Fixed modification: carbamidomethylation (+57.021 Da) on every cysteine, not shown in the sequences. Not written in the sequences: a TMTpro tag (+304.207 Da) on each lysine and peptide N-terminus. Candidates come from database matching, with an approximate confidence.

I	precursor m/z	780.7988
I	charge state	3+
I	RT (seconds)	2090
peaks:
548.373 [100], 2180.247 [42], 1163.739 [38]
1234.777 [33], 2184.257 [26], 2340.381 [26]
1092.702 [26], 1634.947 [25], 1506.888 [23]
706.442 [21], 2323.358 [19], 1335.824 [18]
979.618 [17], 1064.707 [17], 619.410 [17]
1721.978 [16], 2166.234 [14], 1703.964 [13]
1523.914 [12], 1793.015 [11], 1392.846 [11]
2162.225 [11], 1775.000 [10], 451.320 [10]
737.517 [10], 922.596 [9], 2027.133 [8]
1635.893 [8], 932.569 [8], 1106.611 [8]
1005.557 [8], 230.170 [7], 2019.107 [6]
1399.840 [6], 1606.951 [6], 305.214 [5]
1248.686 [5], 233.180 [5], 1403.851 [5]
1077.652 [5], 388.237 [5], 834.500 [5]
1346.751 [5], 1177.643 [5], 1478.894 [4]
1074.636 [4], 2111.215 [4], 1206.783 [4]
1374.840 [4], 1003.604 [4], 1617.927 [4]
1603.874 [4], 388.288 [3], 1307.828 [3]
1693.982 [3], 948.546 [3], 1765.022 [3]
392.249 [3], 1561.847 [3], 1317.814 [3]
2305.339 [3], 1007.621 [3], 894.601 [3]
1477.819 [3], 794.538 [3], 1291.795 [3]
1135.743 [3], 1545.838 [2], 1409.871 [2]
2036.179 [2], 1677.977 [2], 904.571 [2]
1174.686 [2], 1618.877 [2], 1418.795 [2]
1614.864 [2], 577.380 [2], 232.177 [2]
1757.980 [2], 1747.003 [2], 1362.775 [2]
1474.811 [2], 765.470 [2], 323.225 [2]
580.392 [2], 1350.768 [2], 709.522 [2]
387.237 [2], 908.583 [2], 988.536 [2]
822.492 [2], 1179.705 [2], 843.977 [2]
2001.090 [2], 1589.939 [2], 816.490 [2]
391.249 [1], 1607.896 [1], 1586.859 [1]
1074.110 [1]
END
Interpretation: KGQGIAATGNQSAPK [near certain]
Chemical formula: C83[13C]21H177N23[15N]6O30
Monoisotopic mass: 2339.3743 Da
Mass error: +0.1 ppm
Explained intensity: 66%
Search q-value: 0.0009
Protein: peptidylprolyl isomerase (Fkbp15, A0A8I6A7U0)
Protein's organism: Rattus norvegicus
Precursor neutral mass: 2339.375 Da
Annotation:
305.21 → intact tag
451.32 → y1
548.37 → y2
619.41 → y3
706.44 → y4
709.52 → a1
737.52 → b1
794.54 → b2
816.49 → y5-H2O
834.50 → y5
894.60 → a3
922.60 → b3
948.55 → y6
979.62 → b4
988.54 → y7-NH3
1005.56 → y7
1064.71 → a5
1092.70 → b5
1106.61 → y8
1135.74 → a6
1163.74 → b6
1177.64 → y9
1206.78 → a7
1234.78 → b7
1248.69 → y10
1307.83 → a8
1317.81 → b8-H2O
1335.82 → b8
1374.84 → b9-H2O
1392.85 → b9
1418.80 → y12
1478.89 → a10
1506.89 → b10
1586.86 → y14-NH3
1603.87 → y14
1606.95 → a11
1617.93 → b11-NH3
1634.95 → b11
1693.98 → a12
1703.96 → b12-H2O
1721.98 → b12
1765.02 → a13
1775.00 → b13-H2O
1793.02 → b13
2340.38 → p

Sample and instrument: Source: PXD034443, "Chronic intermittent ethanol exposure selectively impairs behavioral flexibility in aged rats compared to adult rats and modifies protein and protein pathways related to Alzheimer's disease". Source organism: Rattus norvegicus. The sample: material: hippocampus; time: aged (70 weeks old at start); tmt mix: ethanol gavage and water gavage rats; fraction: 15. Enzyme: trypsin. Acquisition was done on Q Exactive HF.